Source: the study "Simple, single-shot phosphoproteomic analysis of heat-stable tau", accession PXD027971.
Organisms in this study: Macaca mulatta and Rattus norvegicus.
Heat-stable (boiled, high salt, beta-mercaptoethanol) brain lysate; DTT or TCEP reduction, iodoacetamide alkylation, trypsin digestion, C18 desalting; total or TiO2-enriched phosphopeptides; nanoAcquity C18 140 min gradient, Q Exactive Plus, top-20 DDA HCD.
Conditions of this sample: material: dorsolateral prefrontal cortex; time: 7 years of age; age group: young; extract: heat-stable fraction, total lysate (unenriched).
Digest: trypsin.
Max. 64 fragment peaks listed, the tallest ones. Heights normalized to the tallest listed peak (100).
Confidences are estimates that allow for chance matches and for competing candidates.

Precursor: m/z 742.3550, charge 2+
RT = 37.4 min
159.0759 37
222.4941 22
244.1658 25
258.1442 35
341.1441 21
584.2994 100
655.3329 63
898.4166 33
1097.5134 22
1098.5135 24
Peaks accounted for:
ion	m/z
y2 +PK	244.1658
y5 +PEN	584.2994
y6 +A	655.3329
y8 +NE	898.4166
y10 +AQ	1097.5134
b2 +SA	159.0759
b3 +V	258.1442
int(PEN)	341.1441
y10 13C	1098.5135
Putative IDs:
  SAVEAQNEAPENPK 0.99
Modifications: none
Elemental formula: C61H98N18O25
Calculated monoisotopic mass: 1482.6951 Da
Matched intensity: 94%
Bonds covered: 7 of 13
Observed mass: 1482.695 Da
Order taken from the database: S1-A2, A5-Q6, N7-E8, P10-N12, P13-K14